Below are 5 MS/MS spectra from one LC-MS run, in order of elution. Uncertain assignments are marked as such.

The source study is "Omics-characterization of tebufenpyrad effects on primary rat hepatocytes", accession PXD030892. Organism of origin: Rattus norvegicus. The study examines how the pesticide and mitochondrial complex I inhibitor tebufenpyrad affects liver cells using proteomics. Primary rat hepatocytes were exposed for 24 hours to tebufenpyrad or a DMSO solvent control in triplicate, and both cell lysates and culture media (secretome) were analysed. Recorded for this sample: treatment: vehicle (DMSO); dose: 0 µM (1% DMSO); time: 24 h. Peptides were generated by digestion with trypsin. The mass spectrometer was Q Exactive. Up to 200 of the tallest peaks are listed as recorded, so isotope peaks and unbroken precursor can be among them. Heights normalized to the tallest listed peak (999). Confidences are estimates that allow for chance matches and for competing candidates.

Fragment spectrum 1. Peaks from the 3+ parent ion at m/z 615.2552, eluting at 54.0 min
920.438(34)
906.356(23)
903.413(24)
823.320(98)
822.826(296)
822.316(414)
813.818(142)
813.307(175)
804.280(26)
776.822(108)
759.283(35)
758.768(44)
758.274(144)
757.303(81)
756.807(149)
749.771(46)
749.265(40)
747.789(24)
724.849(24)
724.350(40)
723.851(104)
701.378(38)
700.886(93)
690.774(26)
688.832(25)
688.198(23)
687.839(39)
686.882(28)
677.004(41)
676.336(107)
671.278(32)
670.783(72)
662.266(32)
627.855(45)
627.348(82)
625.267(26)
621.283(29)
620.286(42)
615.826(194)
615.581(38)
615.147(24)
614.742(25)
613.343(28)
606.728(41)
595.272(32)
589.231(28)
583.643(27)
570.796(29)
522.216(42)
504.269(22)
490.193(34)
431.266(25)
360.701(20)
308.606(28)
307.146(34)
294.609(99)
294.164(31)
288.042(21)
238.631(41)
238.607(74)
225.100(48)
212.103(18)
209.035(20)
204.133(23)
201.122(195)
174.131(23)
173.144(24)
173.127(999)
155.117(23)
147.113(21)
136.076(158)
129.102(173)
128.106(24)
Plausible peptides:
#1 TVMGDFAQFVDKC[Carbamidomethyl]C[Carbamidomethyl]K + a calcium ion in place of two protons (+37.947 Da) (site open) (0.40)
#2 none of these (0.60)
Peak labels:
- a2, 173.13
- y13^2, 822.32
- b2, 201.12
- y13-H2O^2, 813.31
- y1-H2O, 129.10
- y12^2, 756.81
- y12^2+i, 757.30
- y10^2, 670.78
- y2, 307.15
- y4, 595.27
- y10-NH3^2, 662.27
- y12-H2O^2, 747.79
- a2+i, 174.13
- y1, 147.11

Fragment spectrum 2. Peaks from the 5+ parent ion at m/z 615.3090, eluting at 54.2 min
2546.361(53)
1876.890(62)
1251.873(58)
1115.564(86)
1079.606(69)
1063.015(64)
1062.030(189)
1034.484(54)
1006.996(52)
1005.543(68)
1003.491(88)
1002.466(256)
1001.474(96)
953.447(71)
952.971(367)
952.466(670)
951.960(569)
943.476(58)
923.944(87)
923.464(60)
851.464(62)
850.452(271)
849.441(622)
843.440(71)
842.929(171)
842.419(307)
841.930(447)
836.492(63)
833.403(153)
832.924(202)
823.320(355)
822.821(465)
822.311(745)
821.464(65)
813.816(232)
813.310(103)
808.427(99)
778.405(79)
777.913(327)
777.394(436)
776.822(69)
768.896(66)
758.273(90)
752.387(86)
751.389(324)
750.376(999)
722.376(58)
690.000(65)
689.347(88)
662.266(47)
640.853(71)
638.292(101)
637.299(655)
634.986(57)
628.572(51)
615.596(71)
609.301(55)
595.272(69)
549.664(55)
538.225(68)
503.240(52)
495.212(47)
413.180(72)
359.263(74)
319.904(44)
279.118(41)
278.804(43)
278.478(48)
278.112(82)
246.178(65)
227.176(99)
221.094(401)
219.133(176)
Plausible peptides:
#1 DLDHGVLVVGYGYEGTDSNKDKYWLVK with an M+2 precursor (0.99)
Mods: none
Monoisotopic mass: 3069.5084 Da
Cleavages seen: 14 of 26
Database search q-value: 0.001
Organism: Rattus norvegicus
Stretches of unproven order: D1-G5, V9-G10, G15-D17, S18-N19, K20-D21, K22-W24, V26-K27
Peak labels:
- b7, 750.38
- y16^2+i, 952.47
- b6, 637.30
- b8, 849.44
- y16^2, 951.96
- y14^2, 841.93
- y13^2, 777.39
- GY internal, 221.09
- y16^2+2i, 952.97
- b8+i, 850.45
- y14-H2O^2, 832.92
- y14-NH3^2, 833.40
- y17^3, 689.35
- GYG internal, 278.11
- y3, 359.26
- y10^2, 640.85
- y8, 1079.61
- b10, 1005.54
- b5, 538.23
- y13-NH3^2, 768.90
- y2, 246.18
- y6, 836.49
- y15^2, 923.46
- y16^3, 634.99
- a6, 609.30

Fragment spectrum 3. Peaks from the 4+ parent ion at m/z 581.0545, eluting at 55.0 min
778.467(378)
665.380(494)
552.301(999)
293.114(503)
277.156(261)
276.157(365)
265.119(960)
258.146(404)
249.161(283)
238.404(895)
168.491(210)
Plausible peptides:
#1 YEMDKAFSNKNTLIIYLEK with an M+1 precursor (0.90)
Mods: none
Monoisotopic mass: 2319.1821 Da
Cleavages seen: 5 of 18
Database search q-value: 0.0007
Organism: Rattus norvegicus
Stretches of unproven order: Y1-E2, M3-L13, Y16-L17, E18-K19
Peak labels:
- y4, 552.30
- a2, 265.12
- b2, 293.11
- y5, 665.38
- y2-H2O, 258.15
- y6, 778.47
- y2, 276.16
- IY-CO internal, 249.16
- IY internal, 277.16

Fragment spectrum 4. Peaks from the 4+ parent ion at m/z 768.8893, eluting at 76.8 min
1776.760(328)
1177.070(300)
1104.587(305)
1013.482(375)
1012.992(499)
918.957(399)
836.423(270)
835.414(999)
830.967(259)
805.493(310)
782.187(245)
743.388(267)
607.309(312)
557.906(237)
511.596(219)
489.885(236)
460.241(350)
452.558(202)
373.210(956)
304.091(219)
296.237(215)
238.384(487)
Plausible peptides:
#1 FRIEDSFSLKEQLQDMGLVDLFSPEK with an M+1 precursor (0.90)
Mods: none
Monoisotopic mass: 3070.5321 Da
Cleavages seen: 7 of 25
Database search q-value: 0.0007
Stretches of unproven order: F1-D15, L18-V19, D20-L21, P24-K26
Peak labels:
- y7, 835.41
- y3, 373.21
- b17^2, 1012.99
- b15^2, 918.96
- y4, 460.24
- y5, 607.31
- y10, 1104.59
- y7+i, 836.42

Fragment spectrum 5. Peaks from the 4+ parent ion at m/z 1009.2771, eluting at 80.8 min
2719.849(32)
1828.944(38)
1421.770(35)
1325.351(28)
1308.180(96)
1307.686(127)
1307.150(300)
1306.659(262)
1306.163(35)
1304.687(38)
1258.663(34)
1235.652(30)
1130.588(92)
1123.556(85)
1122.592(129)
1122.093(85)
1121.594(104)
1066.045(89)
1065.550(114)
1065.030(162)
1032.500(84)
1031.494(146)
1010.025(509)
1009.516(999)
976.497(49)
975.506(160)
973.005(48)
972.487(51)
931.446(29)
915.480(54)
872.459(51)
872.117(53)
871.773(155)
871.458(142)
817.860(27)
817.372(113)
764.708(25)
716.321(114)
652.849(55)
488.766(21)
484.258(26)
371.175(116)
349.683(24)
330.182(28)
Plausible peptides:
#1 GLYGIKEDVFLSVPC[Carbamidomethyl]ILGQN[Deamidated]GISDVVKVTLTPDEEAR with an M+1 precursor (0.90)
Mods: carbamidomethylation on C15 and deamidation on N20
Monoisotopic mass: 4032.0765 Da
Cleavages seen: 13 of 36
Stretches of unproven order: G1-V9, S12-V13, P14-I16, G18-Q19, G21-V26, T29-L30, P32-R37
Peak labels:
- y24^2+i, 1307.15
- y24^2, 1306.66
- y20^2, 1065.03
- b9, 975.51
- y9, 1031.49
- y24^3, 871.46
- b10, 1122.59
- PC[Carbamidomethyl]I internal, 371.18
- y6, 716.32
- y7, 817.37
- y21^2, 1121.59
- y10, 1130.59
- y21^2+i, 1122.09
- y9+i, 1032.50
- b12-H2O^2, 652.85
- y18^2, 972.49
- b18-NH3^2, 973.01
- y17, 1828.94
- b12-H2O, 1304.69
- b13, 1421.77
- y11, 1258.66
- b11, 1235.65
- PC[Carbamidomethyl]IL internal, 484.26